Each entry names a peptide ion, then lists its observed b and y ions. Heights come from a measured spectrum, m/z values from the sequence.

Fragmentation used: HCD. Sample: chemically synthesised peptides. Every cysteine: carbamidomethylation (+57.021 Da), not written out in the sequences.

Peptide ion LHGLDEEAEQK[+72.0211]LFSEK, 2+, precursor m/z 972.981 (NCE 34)
147.113 | 15.7 y1+
251.150 | 100.0 b2+
276.155 | 8.5 y2+
308.172 | 45.3 b3+
363.187 | 29.2 y3+
421.256 | 5.7 b4+
510.256 | 27.1 y4+
536.283 | 9.0 b5+
623.340 | 18.4 y5+
661.815 | 6.2 b11++
665.325 | 4.6 b6+
794.368 | 7.4 b7+
823.456 | 11.0 y6+
865.405 | 6.6 b8+
916.439 | 11.1 y15++
951.515 | 6.2 y7+
994.448 | 8.6 b9+
1080.557 | 7.6 y8+
1122.506 | 9.2 b10+
1151.594 | 9.5 y9+
1280.637 | 3.7 y10+
1322.622 | 15.3 b11+
1409.679 | 7.1 y11+
1435.706 | 5.0 b12+
1524.706 | 9.0 y12+
1637.791 | 4.2 y13+
1694.812 | 18.7 y14+

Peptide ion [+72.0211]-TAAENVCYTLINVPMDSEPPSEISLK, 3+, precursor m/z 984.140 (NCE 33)
147.113 | 10.2 y1+
260.197 | 6.3 y2+
316.150 | 3.3 b3+
347.229 | 10.9 y3+
435.750 | 10.3 y8++
460.313 | 4.4 y4+
773.440 | 6.5 y7+
870.493 | 100.0 y8+
985.511 | 17.8 y18++
999.536 | 5.1 y9+
1086.568 | 10.6 y10+
1201.595 | 11.5 y11+

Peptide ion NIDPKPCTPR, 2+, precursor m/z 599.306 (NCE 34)
175.119 | 2.7 y1+
228.134 | 19.8 b2+
272.172 | 3.0 y2+
315.655 | 7.8 y5++
343.161 | 8.5 b3+
373.219 | 1.8 y3+
379.703 | 5.6 y6++
428.229 | 48.6 y7++
485.742 | 5.7 y8++
533.250 | 2.6 y4+
542.284 | 2.3 y9++
630.303 | 100.0 y5+
758.398 | 5.7 y6+
855.451 | 79.3 y7+
926.440 | 1.1 b8+
970.477 | 21.5 y8+

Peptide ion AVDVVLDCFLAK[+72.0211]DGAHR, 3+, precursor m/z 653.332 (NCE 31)
171.113 | 91.7 b2+
175.119 | 56.3 y1+
192.111 | 1.6 y3++
220.622 | 1.1 y4++
278.135 | 4.5 y5++
286.140 | 100.0 b3+
312.178 | 11.1 y2+
383.215 | 10.6 y3+
385.208 | 52.1 b4+
440.236 | 59.8 y4+
470.254 | 10.2 y8++
484.277 | 6.3 b5+
555.263 | 48.6 y5+
755.379 | 40.6 y6+
759.879 | 12.5 b13++
826.417 | 84.0 y7+
836.927 | 1.5 y14++
894.441 | 2.7 y15++
939.501 | 60.4 y8+
1019.487 | 0.5 b9+
1086.569 | 35.7 y9+

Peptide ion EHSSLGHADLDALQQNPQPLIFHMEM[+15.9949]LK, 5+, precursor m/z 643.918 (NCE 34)
134.058 | 1.8 b2++
147.113 | 18.5 y1+
260.197 | 8.9 y2+
267.109 | 23.9 b2+
354.141 | 8.9 b3+
402.691 | 7.0 y6++
407.232 | 6.3 y3+
467.704 | 11.0 b9++
476.225 | 6.2 y7++
500.596 | 8.5 y12+++
524.246 | 3.6 b10++
532.767 | 3.8 y8++
581.760 | 60.5 b11++
589.309 | 4.2 y9++
605.287 | 5.5 b17+++
617.278 | 100.0 b12++
637.835 | 45.0 y10++
667.315 | 8.6 y5+
673.820 | 17.3 b13++
737.850 | 10.0 b14++
750.391 | 29.7 y12++
804.374 | 17.3 y6+
951.443 | 21.8 y7+
1064.527 | 11.4 y8+
1162.512 | 7.7 b11+
1177.611 | 5.1 y9+
1233.549 | 10.6 b12+
1274.664 | 42.5 y10+
1346.634 | 10.5 b13+

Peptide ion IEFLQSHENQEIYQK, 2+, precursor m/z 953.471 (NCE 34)
147.113 | 18.0 y1+
243.134 | 100.0 b2+
275.171 | 21.9 y2+
390.202 | 59.4 b3+
438.235 | 60.2 y3+
503.286 | 8.0 b4+
549.764 | 2.0 b9++
551.319 | 17.2 y4+
594.786 | 5.1 y9++
613.794 | 6.9 b10++
631.345 | 4.0 b5+
638.302 | 3.7 y10++
678.315 | 12.0 b11++
680.361 | 7.9 y5+
702.331 | 4.0 y11++
718.377 | 3.1 b6+
758.873 | 4.7 y12++
808.420 | 5.2 y6+
832.407 | 9.0 y13++
855.436 | 9.2 b7+
896.929 | 2.1 y14++
922.463 | 15.3 y7+
984.479 | 20.1 b8+
1051.505 | 18.7 y8+
1098.521 | 11.2 b9+
1188.564 | 24.9 y9+
1226.580 | 24.8 b10+
1275.596 | 35.5 y10+
1355.623 | 50.5 b11+
1403.655 | 14.2 y11+
1468.707 | 21.6 b12+
1516.739 | 5.7 y12+
1631.770 | 9.4 b13+
1663.807 | 3.3 y13+
1759.829 | 2.3 b14+

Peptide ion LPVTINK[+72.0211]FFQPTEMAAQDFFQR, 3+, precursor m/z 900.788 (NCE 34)
175.119 | 45.1 y1+
211.144 | 18.8 b2+
303.178 | 14.3 y2+
310.213 | 11.8 b3+
411.260 | 19.1 b4+
419.755 | 29.8 b7++
450.246 | 21.2 y3+
493.289 | 5.3 b8++
524.344 | 5.5 b5+
597.314 | 63.0 y4+
630.853 | 3.9 b10++
638.387 | 9.7 b6+
672.306 | 4.6 y11++
712.341 | 38.6 y5+
838.503 | 40.7 b7+
840.400 | 49.7 y6+
911.437 | 100.0 y7+
982.474 | 88.3 y8+
985.572 | 32.3 b8+
1113.515 | 53.0 y9+
1132.640 | 15.7 b9+
1242.557 | 33.8 y10+
1260.699 | 41.8 b10+
1343.605 | 23.9 y11+
1440.658 | 81.7 y12+
1568.716 | 4.3 y13+

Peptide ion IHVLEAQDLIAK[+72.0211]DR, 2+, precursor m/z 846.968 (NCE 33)
175.119 | 18.3 y1+
251.150 | 100.0 b2+
290.146 | 3.5 y2+
350.219 | 70.5 b3+
463.303 | 7.4 b4+
490.262 | 4.1 y3+
551.299 | 0.6 y9++
561.299 | 12.6 y4+
592.345 | 7.5 b5+
663.382 | 4.6 b6+
674.383 | 6.4 y5+
787.467 | 26.3 y6+
790.426 | 14.0 y13++
791.441 | 1.8 b7+
902.494 | 13.7 y7+
906.468 | 4.6 b8+
1019.552 | 4.4 b9+
1030.553 | 18.2 y8+
1101.590 | 41.7 y9+
1132.636 | 1.7 b10+
1203.673 | 1.5 b11+
1230.632 | 46.0 y10+
1343.717 | 83.6 y11+
1403.789 | 0.5 b12+
1442.785 | 74.2 y12+
1579.844 | 0.6 y13+

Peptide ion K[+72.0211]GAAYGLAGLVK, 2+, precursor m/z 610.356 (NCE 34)
147.113 | 17.3 y1+
246.181 | 15.8 y2+
258.145 | 42.6 b2+
329.182 | 100.0 b3+
359.265 | 4.5 y3+
400.219 | 16.0 b4+
402.716 | 2.6 b8++
410.750 | 17.8 y8++
416.287 | 20.0 y4+
431.227 | 2.8 b9++
487.324 | 17.0 y5+
563.282 | 1.5 b5+
600.408 | 6.8 y6+
620.304 | 2.0 b6+
657.429 | 40.9 y7+
733.388 | 2.4 b7+
820.493 | 90.3 y8+
861.446 | 5.4 b9+
891.530 | 38.0 y9+
962.567 | 31.2 y10+
974.531 | 1.7 b10+
1019.588 | 42.7 y11+

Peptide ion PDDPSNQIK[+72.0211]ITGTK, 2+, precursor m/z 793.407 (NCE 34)
147.113 | 90.1 y1+
213.087 | 34.1 b2+
248.160 | 13.2 y2+
305.182 | 24.4 y3+
328.114 | 100.0 b3+
406.230 | 59.8 y4+
519.314 | 38.6 y5+
629.854 | 18.2 y11++
719.430 | 41.8 y6+
832.514 | 29.6 y7+
1074.615 | 29.0 y9+
1161.647 | 31.7 y10+
1258.700 | 47.5 y11+

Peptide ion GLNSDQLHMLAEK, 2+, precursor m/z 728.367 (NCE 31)
147.113 | 21.7 y1+
171.113 | 9.9 b2+
276.155 | 4.2 y2+
285.156 | 8.7 b3+
347.193 | 8.7 y3+
372.188 | 3.5 b4+
421.234 | 0.5 y7++
460.277 | 7.4 y4+
485.263 | 2.6 y8++
487.215 | 4.5 b5+
498.732 | 0.8 b9++
555.274 | 2.5 b10++
586.292 | 5.4 y10++
591.317 | 6.3 y5+
615.273 | 0.4 b6+
643.314 | 6.4 y11++
699.856 | 0.7 y12++
728.376 | 100.0 y6+
841.460 | 5.1 y7+
865.416 | 1.6 b8+
969.519 | 3.1 y8+
996.457 | 1.4 b9+
1084.546 | 2.7 y9+
1109.541 | 3.5 b10+
1171.578 | 5.1 y10+
1180.578 | 0.9 b11+
1285.620 | 1.8 y11+
1309.620 | 1.5 b12+

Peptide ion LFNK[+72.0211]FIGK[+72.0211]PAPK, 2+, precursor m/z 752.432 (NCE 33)
147.113 | 30.1 y1+
244.166 | 61.2 y2+
261.160 | 25.5 b2+
315.203 | 6.3 y3+
375.203 | 9.3 b3+
412.255 | 100.0 y4+
575.319 | 21.2 b4+
612.372 | 8.1 y5+
669.393 | 67.9 y6+
722.387 | 7.0 b5+
782.477 | 51.3 y7+
929.545 | 70.4 y8+
1129.662 | 21.8 y9+
1243.704 | 20.5 y10+